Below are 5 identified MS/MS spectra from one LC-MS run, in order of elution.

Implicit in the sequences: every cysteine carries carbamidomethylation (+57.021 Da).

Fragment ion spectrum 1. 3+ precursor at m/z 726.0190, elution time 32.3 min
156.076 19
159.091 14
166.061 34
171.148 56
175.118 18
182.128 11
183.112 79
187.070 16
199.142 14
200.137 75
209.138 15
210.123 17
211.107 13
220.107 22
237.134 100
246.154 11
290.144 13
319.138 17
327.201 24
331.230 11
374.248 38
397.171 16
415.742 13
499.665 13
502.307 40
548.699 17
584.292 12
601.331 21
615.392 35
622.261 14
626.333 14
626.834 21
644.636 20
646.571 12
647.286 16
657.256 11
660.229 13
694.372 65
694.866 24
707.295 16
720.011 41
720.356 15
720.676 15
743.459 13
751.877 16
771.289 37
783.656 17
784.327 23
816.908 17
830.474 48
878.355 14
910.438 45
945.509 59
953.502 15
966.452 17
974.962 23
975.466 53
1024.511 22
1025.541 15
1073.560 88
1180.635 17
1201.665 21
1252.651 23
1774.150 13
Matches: {"QVEGMEDWKQDSQLQKAR": "99%"}
Fragment ions:
159.091	imm. W
175.118	y1
187.070	EG internal
200.137	a2
210.123	b2-H2O
211.107	b2-NH3
246.154	y2
374.248	y3
397.171	b4-NH3
415.742	y7^2+
502.307	y4
601.331	y10^2+
615.392	y5
657.256	b6-NH3
694.372	y11^2+
720.011	parent-H2O^3+
720.356	parent-NH3^3+
743.459	y6
751.877	y12^2+
771.289	b7-H2O
830.474	y7
910.438	y15^2+
945.509	y8
966.452	y16-NH3^2+
974.962	y16^2+
1024.511	y17^2+
1073.560	y9
1201.665	y10

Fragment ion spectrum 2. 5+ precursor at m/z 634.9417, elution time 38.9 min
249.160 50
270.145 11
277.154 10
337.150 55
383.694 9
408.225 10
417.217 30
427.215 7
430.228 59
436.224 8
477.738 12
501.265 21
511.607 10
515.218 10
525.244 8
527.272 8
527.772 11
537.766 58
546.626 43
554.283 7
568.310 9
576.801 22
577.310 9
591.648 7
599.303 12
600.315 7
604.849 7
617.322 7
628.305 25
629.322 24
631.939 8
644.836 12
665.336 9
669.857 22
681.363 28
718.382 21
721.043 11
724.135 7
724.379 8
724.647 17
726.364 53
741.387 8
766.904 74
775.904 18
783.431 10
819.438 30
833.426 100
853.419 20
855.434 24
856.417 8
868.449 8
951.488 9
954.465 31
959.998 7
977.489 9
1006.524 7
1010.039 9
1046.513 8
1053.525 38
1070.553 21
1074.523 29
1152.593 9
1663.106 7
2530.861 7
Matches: {"YLKYSKNILDRQDPPSVVVTSHQAPGEK selected as M+1": "90%"}
Fragment ions:
249.160	a2
277.154	b2
383.694	y7^2+
427.215	y8^2+
430.228	y4
477.738	y9^2+
501.265	y5
511.607	y15^3+
515.218	DRQD internal
527.272	y10^2+
527.772	y10^2+ isotope
546.626	b13^3+
568.310	b4
576.801	y11^2+
617.322	y12-H2O^2+
629.322	y6
669.857	y13^2+
718.382	y14^2+
766.904	y15^2+
783.431	b6
819.438	b13^2+
853.419	y8
951.488	b16-NH3^2+
954.465	y9
959.998	b16^2+
1053.525	y10
1152.593	y11

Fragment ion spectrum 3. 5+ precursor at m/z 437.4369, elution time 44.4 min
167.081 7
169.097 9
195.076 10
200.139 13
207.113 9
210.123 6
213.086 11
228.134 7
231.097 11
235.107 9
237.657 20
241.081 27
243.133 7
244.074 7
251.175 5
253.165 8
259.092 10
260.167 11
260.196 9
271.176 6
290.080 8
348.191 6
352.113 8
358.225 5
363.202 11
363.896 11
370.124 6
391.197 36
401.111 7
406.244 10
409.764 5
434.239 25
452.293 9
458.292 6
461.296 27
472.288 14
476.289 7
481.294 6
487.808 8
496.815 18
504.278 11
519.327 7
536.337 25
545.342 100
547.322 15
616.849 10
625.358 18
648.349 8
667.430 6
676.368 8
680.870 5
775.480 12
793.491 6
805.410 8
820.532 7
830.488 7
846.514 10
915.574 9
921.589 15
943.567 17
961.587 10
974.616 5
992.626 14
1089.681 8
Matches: {"AKAYLEEECPATLRKYLK": "99%"}
Fragment ions:
169.097	PA internal
200.139	b2
207.113	AY-CO internal
231.097	EE-CO internal
235.107	AY internal
241.081	EE-H2O internal
243.133	LE internal
253.165	b3-H2O
259.092	EE internal
260.196	y2
271.176	b3
290.080	EC internal
348.191	AYL internal
363.202	KAY internal
363.896	y9^3+
406.244	a4
434.239	b4
452.293	y7-H2O^2+
461.296	y7^2+
476.289	KAYL internal
487.808	y8-H2O^2+
496.815	y8^2+
519.327	a5
536.337	y9-H2O^2+
545.342	y9^2+
547.322	b5
616.849	y10-NH3^2+
625.358	y10^2+
676.368	b6
680.870	y11-H2O^2+
805.410	b7
820.532	y6
921.589	y7
974.616	y8-H2O
992.626	y8
1089.681	y9

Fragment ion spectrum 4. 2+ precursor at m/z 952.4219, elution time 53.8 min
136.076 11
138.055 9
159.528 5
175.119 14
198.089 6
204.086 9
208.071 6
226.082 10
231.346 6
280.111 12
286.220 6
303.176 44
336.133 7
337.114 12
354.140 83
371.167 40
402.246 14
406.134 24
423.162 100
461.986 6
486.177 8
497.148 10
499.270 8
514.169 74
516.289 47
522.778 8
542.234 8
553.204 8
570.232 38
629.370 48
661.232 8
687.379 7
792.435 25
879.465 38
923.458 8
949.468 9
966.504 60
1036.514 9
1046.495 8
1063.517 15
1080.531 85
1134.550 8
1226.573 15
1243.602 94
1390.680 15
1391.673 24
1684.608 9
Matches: {"(-17.03)-QNQCFYNSSYLNVQR": "99%"}
Fragment ions:
136.076	imm. Y
175.119	y1
198.089	a2
208.071	b2-H2O
226.082	b2
303.176	y2
336.133	b3-H2O
337.114	b3-NH3
354.140	b3
402.246	y3
486.177	a4
497.148	b4-NH3
514.169	b4
516.289	y4
629.370	y5
661.232	b5
792.435	y6
879.465	y7
949.468	y8-NH3
966.504	y8
1063.517	y9-NH3
1080.531	y9
1226.573	y10-NH3
1243.602	y10
1390.680	y11
1391.673	y11 isotope

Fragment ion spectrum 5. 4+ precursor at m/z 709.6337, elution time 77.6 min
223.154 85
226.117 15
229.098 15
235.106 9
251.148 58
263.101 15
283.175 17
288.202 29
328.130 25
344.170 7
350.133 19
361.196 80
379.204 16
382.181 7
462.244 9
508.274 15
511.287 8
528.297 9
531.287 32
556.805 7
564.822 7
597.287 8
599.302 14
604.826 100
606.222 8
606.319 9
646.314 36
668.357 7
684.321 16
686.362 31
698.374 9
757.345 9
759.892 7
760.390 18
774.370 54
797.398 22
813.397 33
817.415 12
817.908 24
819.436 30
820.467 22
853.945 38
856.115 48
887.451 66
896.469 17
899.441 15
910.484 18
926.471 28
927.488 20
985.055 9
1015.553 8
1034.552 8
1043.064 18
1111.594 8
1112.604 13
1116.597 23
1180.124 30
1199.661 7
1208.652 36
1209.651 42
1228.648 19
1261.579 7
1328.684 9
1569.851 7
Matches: {"HIQPGAFDTLDRLLELKLQDNELR selected as M+1": "90%"}
Fragment ions:
223.154	a2
226.117	QP internal
235.106	FD-CO internal
251.148	b2
263.101	FD internal
288.202	y2
361.196	b3-H2O
379.204	b3
508.274	y8^2+
531.287	y4
564.822	y9^2+
646.314	y5
757.345	y6-NH3
774.370	y6
819.436	y21^3+
820.467	y13^2+
853.945	b15^2+
887.451	y7
910.484	b16^2+
985.055	y16^2+
1015.553	y8
1111.594	y9-NH3
1112.604	y9-NH3 isotope
1180.124	y20^2+
1209.651	b21^2+
1228.648	y21^2+

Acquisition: The sample was sourced from Homo sapiens. Urine proteins processed on an MStern blot membrane plate, digested, analysed by LC-MS/MS on a Q Exactive with a 75 min gradient in DDA mode, 4 ul injection. Conditions of this sample: material: urine; method: MStern blot, Q Exactive, 75 min gradient, DDA. The digesting enzyme was trypsin. Peptide fragmentation: HCD.